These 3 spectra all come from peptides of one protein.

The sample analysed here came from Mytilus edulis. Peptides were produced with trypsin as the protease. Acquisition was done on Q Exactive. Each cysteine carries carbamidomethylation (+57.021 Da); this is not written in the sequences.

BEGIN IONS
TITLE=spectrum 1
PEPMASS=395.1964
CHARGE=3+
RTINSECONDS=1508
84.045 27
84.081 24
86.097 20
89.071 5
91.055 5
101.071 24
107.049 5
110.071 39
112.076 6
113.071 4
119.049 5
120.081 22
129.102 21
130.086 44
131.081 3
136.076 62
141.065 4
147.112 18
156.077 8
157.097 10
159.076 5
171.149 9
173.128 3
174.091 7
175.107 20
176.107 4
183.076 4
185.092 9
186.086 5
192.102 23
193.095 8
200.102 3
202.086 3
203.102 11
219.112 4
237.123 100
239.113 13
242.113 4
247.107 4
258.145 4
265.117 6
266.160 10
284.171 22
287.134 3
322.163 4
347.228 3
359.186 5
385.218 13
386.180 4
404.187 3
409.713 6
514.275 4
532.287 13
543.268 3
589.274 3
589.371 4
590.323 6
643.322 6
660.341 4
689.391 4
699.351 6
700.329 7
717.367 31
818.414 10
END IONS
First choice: TYTTGQFTHK, 99%
Annotated peaks: 84.045 imm Q-NH3, 84.081 imm K-NH3, 101.071 imm Q, 110.071 imm H, 120.081 imm F, 129.102 y1-H2O, 130.086 y1-NH3, 131.081 int TG-CO, 136.076 imm Y, 141.065 int TG-H2O, 147.112 y1, 159.076 int TG, 175.107 int TT-CO, 185.092 int TT-H2O, 186.086 int GQ, 203.102 int TT, 237.123 a2, 239.113 int TH, 247.107 b2-H2O, 265.117 b2, 266.160 y2-H2O, 284.171 y2, 287.134 int TGQ, 322.163 y5-NH3^2+, 359.186 y6^2+, 385.218 y3, 386.180 int FTH, 409.713 y7^2+, 514.275 y4-H2O, 532.287 y4, 643.322 y5-NH3, 660.341 y5, 699.351 y6-H2O, 717.367 y6, 818.414 y7

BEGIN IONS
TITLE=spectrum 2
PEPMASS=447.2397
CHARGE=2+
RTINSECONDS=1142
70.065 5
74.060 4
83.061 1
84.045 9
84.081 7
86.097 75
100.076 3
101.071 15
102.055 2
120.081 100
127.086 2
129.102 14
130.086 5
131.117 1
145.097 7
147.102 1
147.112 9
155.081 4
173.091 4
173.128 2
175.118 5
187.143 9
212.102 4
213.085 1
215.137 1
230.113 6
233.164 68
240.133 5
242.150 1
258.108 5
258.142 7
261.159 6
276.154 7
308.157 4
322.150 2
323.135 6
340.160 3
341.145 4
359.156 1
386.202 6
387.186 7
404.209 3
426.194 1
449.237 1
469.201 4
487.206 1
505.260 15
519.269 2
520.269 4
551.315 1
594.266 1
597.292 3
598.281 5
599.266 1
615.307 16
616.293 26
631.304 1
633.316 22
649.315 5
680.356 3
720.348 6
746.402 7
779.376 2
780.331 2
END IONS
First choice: FIQTQEK, 99%
Annotated peaks: 74.060 imm T, 84.045 imm E-H2O, 84.081 imm K-NH3, 86.097 imm L/I, 101.071 imm Q, 102.055 imm E, 120.081 imm F, 129.102 y1-H2O, 130.086 y1-NH3, 147.112 y1, 212.102 int QT-H2O, 230.113 int QT, 233.164 a2, 242.150 int IQ, 258.108 int QE, 258.142 y2-H2O, 261.159 b2, 276.154 y2, 308.157 y5-H2O^2+, 341.145 int TQE-H2O, 359.156 int TQE, 386.202 y3-H2O, 387.186 y3-NH3, 404.209 y3, 505.260 y4, 615.307 y5-H2O, 616.293 y5-NH3, 633.316 y5, 746.402 y6

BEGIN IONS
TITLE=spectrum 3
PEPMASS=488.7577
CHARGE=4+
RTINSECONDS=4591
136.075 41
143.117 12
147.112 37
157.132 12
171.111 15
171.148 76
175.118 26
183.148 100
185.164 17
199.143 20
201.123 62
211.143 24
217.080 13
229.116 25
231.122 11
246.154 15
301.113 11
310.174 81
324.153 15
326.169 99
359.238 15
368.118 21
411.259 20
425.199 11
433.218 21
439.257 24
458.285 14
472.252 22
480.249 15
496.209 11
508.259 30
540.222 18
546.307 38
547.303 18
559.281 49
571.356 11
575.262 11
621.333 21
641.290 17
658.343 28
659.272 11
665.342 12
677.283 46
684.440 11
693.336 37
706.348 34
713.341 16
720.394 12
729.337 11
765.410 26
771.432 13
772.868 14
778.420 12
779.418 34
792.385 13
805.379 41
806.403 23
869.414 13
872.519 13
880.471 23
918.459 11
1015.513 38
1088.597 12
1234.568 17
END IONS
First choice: VVPIDIANDPIKHDDYK, 99%
Annotated peaks: 136.075 imm Y, 147.112 y1, 171.148 a2, 199.143 b2, 301.113 int AND, 310.174 y2, 326.169 int PID, 368.118 int HDD, 425.199 y3, 496.209 int KHDD, 508.259 y8^2+, 540.222 y4, 659.272 y5-H2O, 677.283 y5, 706.348 y12-NH3^2+, 805.379 y6, 918.459 y7, 1015.513 y8

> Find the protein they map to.
Phosphatidylinositol transfer protein N-terminal domain-containing protein (MEDL_17288, A0A8S3R4W8).

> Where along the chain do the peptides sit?
TYTTGQFTHK (69-78), VVPIDIANDPIKHDDYK (157-173), FIQTQEK (225-231).

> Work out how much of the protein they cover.
Residue count: 34 covered of 286 total (12%).